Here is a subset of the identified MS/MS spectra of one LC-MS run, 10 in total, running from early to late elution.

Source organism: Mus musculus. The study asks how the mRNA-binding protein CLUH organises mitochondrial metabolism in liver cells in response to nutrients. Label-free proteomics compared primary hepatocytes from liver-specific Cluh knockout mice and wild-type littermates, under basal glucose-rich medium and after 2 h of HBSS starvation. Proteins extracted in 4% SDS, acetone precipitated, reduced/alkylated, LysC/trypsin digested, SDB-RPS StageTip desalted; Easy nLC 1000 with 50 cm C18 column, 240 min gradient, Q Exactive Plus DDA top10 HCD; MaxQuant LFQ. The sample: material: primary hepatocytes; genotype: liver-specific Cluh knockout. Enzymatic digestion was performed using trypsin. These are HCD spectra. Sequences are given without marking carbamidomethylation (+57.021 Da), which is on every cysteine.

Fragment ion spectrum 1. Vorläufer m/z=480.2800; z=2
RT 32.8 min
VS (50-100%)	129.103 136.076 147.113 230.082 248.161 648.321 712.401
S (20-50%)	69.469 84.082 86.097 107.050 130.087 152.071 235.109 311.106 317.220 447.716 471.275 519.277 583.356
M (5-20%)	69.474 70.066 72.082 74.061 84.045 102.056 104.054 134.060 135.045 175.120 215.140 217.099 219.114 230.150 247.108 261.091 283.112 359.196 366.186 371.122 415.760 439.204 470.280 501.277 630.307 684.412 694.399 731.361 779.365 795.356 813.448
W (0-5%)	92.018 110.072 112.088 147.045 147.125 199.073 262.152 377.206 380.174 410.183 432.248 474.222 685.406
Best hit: ERALLETK
Match confidence: 99%
Error: +0.7 ppm
Intensity explained: 43%
Bonds covered: 4 of 7
Order taken from the database: R2-L5
Peak assignments:
ion	m/z
imm T	74.061
imm E-H2O	84.045
imm K-NH3	84.082
imm L/I	86.097
a1	102.056
imm R-NH3	112.088
y1-H2O	129.103
y1-NH3	130.087
y1	147.113
y2-H2O	230.150
y2	248.161
y3-H2O	359.196
y3	377.206
y7++	415.760
precursor-H2O++	471.275
b5	583.356
b6	712.401
b7	813.448
Likely co-fragmented peptide: YM[+15.9949]ESDGIK (2+, m/z 479.71): b2 311.106, y3 317.220, y4 432.248, y5 519.277, y6 648.321, y7 795.356

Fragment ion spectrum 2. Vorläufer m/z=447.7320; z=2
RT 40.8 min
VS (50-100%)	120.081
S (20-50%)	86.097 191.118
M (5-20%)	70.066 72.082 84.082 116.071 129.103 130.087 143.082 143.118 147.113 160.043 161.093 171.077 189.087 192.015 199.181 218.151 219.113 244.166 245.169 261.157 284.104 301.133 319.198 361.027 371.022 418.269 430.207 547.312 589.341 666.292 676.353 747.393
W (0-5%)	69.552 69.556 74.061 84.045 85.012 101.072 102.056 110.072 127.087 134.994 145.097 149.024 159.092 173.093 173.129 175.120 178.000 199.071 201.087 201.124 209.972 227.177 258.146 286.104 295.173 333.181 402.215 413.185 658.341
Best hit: FAEEVTAK
Match confidence: 99%
Error: -0.0 ppm
Intensity explained: 54%
Bonds covered: 7 of 7
Order taken from the database: none
Peak assignments:
ion	m/z
imm V	72.082
imm T	74.061
imm E-H2O	84.045
imm K-NH3	84.082
imm E	102.056
imm F	120.081
y1-H2O	129.103
y1-NH3	130.087
internal-TA-CO	145.097
y1	147.113
internal-TA	173.093
a2	191.118
internal-AE	201.087
y2-NH3	201.124
y2	218.151
b2	219.113
y3	319.198
y4	418.269
y5	547.312
y6-H2O	658.341
y6	676.353
y7	747.393

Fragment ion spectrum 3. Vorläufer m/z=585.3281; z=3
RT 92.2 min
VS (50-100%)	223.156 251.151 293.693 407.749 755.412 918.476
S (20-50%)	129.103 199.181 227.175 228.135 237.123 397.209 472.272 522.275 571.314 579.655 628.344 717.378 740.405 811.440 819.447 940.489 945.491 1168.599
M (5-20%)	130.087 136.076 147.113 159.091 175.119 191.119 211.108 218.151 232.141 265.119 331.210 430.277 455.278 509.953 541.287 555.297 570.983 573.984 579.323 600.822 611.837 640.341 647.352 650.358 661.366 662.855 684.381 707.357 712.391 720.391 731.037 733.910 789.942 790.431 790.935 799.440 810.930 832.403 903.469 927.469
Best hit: VQARVQEEIDRVVGR
Match confidence: 99%
Error: +1.7 ppm
Intensity explained: 44%
Bonds covered: 10 of 14
Order taken from the database: V1-Q2, A3-R4, Q6-E7, I9-D10
Peak assignments:
ion	m/z
y1	175.119
b2-NH3	211.108
b2	228.135
y2	232.141
y5++	293.693
y3	331.210
y7++	407.749
y4	430.277
b4	455.278
y8++	472.272
precursor-H2O+++	579.323
precursor-NH3+++	579.655
y10++	600.822
y11++	650.358
b11++	662.855
y6-NH3	684.381
b12++	712.391
y13-NH3++	755.412
b14++	790.431
b14++ isotope	790.935
b7	811.440
y14-NH3++	819.447
b8	940.489
b10	1168.599

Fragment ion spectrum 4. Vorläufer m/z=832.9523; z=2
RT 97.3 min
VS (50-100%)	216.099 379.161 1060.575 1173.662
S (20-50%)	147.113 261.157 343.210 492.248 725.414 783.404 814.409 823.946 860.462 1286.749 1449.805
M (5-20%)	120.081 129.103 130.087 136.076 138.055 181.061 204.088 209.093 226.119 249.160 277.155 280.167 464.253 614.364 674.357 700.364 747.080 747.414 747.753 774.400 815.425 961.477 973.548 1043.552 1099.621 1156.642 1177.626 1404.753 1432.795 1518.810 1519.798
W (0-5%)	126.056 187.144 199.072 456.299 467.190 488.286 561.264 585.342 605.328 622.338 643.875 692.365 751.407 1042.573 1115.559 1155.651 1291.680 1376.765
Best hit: SQYILSISRENLNK
Match confidence: 99%
Error: +0.4 ppm
Intensity explained: 73%
Bonds covered: 10 of 13
Order taken from the database: S1-Q2, S8-E10
Peak assignments:
ion	m/z
y1-H2O	129.103
y1-NH3	130.087
imm Y	136.076
y1	147.113
b2-NH3	199.072
b2	216.099
internal-YI-CO	249.160
y2	261.157
internal-YI	277.155
b3	379.161
a4	464.253
y4	488.286
b4	492.248
b5	605.328
y11++	643.875
b6-H2O	674.357
b6	692.365
y12++	725.414
precursor-H2O++	823.946
y7	860.462
y8	973.548
y9-H2O	1042.573
y9-NH3	1043.552
y9	1060.575
y10-H2O	1155.651
y10-NH3	1156.642
y10	1173.662
b10	1177.626
y11	1286.749
b11	1291.680
a12	1376.765
b12	1404.753
y12-NH3	1432.795
y12	1449.805
b13	1518.810

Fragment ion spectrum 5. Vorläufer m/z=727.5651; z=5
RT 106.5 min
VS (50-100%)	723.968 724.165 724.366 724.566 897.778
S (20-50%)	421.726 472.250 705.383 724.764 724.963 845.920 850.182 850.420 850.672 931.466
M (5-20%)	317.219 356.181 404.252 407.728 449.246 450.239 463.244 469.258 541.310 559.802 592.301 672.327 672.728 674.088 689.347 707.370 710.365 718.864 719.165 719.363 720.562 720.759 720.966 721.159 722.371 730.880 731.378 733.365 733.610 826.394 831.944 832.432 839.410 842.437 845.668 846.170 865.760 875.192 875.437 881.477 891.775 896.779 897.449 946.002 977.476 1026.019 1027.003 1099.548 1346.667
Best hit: HVHAFIHTPTGTHFCEVEQMRNGPPVIHSGIK
Match confidence: 90%
Error: +0.3 ppm
Intensity explained: 61%
Bonds covered: 12 of 31
Order taken from the database: H1-F5, P9-H13, E18-I27, G30-K32
Peak assignments:
ion	m/z
y3	317.219
b3-H2O	356.181
y4	404.252
b7++	421.726
b8-H2O++	463.244
internal-HAFI	469.258
b8++	472.250
y5	541.310
b5	592.301
b6	705.383
b13++	718.864
b13++ isotope	719.363
precursor-H2O^5	723.968
precursor-NH3^5	724.165
precursor-NH3^5 isotope	724.366
precursor-NH3^5 2nd isotope	724.566
precursor-NH3^5 3rd isotope	724.764
y19+++	733.365
y15++	831.944
b7	842.437
y16++	881.477
y24+++	897.778
y25+++	931.466
y17++	946.002
y18++	1026.019
y19++	1099.548

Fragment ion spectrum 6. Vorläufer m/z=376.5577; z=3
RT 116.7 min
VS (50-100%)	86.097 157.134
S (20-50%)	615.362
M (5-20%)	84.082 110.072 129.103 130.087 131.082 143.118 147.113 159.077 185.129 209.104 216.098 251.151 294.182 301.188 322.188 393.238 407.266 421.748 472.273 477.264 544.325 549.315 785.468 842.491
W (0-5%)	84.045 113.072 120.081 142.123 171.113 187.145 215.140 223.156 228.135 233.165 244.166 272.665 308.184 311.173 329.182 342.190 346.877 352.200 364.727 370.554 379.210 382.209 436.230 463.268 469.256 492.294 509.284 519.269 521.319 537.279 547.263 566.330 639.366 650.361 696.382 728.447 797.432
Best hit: ALTGGIAHLFK
Match confidence: 99%
Error: +1.2 ppm
Intensity explained: 88%
Bonds covered: 9 of 10
Order taken from the database: A1-L2
Peak assignments:
ion	m/z
imm K-NH3	84.082
imm L/I	86.097
imm H	110.072
imm F	120.081
y1-H2O	129.103
y1-NH3	130.087
internal-TG-CO	131.082
internal-GI-CO	143.118
y1	147.113
a2	157.134
internal-TG	159.077
internal-GI	171.113
b2	185.129
internal-LT-CO	187.145
internal-AH	209.104
internal-LT	215.140
internal-TGG	216.098
internal-HL-CO	223.156
internal-GGI	228.135
internal-HL	251.151
y4++	272.665
y2	294.182
y5++	308.184
internal-IAH	322.188
internal-LTGG	329.182
b8-H2O++	352.200
y6++	364.727
precursor-H2O+++	370.554
internal-GIAH	379.210
b5-H2O	382.209
y7++	393.238
y3	407.266
y8++	421.748
y9-H2O++	463.268
internal-AHLF	469.256
y9++	472.273
y4	544.325
b7-H2O	566.330
y5	615.362
y6	728.447
y7	785.468
y8	842.491

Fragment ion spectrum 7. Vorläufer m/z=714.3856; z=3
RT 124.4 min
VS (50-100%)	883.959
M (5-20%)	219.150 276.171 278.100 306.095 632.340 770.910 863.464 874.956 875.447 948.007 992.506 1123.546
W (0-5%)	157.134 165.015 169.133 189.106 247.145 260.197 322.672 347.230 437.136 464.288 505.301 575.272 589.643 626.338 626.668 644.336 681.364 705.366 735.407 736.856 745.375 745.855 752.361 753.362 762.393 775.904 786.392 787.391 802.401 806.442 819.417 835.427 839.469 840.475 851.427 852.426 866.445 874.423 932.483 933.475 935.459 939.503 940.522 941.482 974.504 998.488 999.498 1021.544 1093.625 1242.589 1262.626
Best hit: VFKPETREQFFNLGTSIK
Match confidence: 99%
Error: +1.5 ppm
Intensity explained: 59%
Bonds covered: 10 of 17
Order taken from the database: T6-F11, G14-T15, I17-K18
Peak assignments:
ion	m/z
a2	219.150
b2	247.145
y2	260.197
internal-FK	276.171
y3	347.230
y5	505.301
y15+++	589.643
y16+++	632.340
y17+++	681.364
b11++	705.366
b12++	762.393
y13++	770.910
y14++	835.427
b7-H2O	840.475
y15-H2O++	874.956
y15-NH3++	875.447
y15++	883.959
b16-H2O++	932.483
b16++	941.482
y16++	948.007
y17++	1021.544

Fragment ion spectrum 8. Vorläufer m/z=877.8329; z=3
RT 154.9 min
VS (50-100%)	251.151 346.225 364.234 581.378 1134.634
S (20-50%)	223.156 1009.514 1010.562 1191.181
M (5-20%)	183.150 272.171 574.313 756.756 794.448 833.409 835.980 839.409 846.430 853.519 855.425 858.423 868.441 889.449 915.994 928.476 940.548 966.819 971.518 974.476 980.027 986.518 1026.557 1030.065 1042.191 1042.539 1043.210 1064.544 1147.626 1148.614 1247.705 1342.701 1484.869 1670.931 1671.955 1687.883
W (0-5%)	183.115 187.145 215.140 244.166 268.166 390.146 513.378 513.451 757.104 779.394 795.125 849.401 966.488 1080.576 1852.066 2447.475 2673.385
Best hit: HLLPLVQCPTLIVHGEKDPLVPR
Match confidence: 90%
Error: +1.5 ppm
Intensity explained: 67%
Bonds covered: 10 of 22
Order taken from the database: P4-V6, P9-V13, G15-D18, P19-V21, P22-R23
Peak assignments:
ion	m/z
internal-TL-CO	187.145
internal-TL	215.140
a2	223.156
b2	251.151
y2	272.171
b3-H2O	346.225
b3	364.234
y10++	574.313
y5	581.378
y20+++	756.756
y21+++	794.448
y15++	835.980
y16++	915.994
y17-NH3++	971.518
y17++	980.027
y9	1010.562
y20++	1134.634
y10	1147.626
y21++	1191.181
y22++	1247.705
b13	1484.869
y15	1670.931

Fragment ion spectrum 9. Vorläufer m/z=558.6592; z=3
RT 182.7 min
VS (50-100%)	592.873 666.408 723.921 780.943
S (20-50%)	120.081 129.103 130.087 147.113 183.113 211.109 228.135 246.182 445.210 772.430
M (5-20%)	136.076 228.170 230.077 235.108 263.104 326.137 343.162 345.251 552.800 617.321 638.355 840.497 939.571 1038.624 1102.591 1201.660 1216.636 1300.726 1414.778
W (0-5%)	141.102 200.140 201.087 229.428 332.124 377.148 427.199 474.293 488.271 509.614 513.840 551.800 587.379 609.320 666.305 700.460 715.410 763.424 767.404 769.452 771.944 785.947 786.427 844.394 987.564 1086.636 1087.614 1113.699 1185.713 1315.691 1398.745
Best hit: LNDFASAVRILEVVK
Match confidence: 99%
Error: +2.7 ppm
Intensity explained: 74%
Bonds covered: 12 of 14
Order taken from the database: A7-R9
Peak assignments:
ion	m/z
imm F	120.081
y1-H2O	129.103
y1-NH3	130.087
y1	147.113
a2	200.140
b2-NH3	211.109
b2	228.135
y2-H2O	228.170
internal-ND	230.077
internal-DF-CO	235.108
y2	246.182
internal-DF	263.104
b3-NH3	326.137
b3	343.162
y3	345.251
internal-NDF	377.148
y4	474.293
y9++	513.840
y5	587.379
y11++	592.873
y12++	666.408
y6	700.460
y13-NH3++	715.410
y13++	723.921
y14-H2O++	771.944
y14-NH3++	772.430
y14++	780.943
y10	1113.699

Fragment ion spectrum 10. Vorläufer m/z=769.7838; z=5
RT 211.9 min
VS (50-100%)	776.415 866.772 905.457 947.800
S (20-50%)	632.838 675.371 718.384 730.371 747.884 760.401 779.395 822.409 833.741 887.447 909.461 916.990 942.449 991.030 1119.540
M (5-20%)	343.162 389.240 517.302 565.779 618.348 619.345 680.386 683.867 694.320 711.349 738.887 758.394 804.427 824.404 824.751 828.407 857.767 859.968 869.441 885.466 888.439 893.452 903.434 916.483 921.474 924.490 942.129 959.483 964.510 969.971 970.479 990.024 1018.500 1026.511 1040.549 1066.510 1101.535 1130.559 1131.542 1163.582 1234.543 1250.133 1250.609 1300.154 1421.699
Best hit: ERSASYKPVFVTEITDDLHFYVQDVETGTQLEK
Match confidence: 99%
Error: -0.4 ppm
Intensity explained: 62%
Bonds covered: 19 of 32
Order taken from the database: E1-Y6, P8-V11, T12-E13, T15-D17, L31-K33
Peak assignments:
ion	m/z
internal-VQD	343.162
y3	389.240
y4	517.302
y5	618.348
b11++	632.838
y6	675.371
b6	694.320
b19+++	730.371
b13-H2O++	738.887
b13++	747.884
y7-H2O	758.394
y7	776.415
b20+++	779.395
b14++	804.427
b7	822.409
b21+++	833.741
b22+++	866.772
y8-H2O	887.447
y8-NH3	888.439
y8	905.457
b23+++	909.461
b24+++	947.800
b17++	969.971
b18++	1026.511
y10-H2O	1101.535
y10	1119.540
b21++	1250.133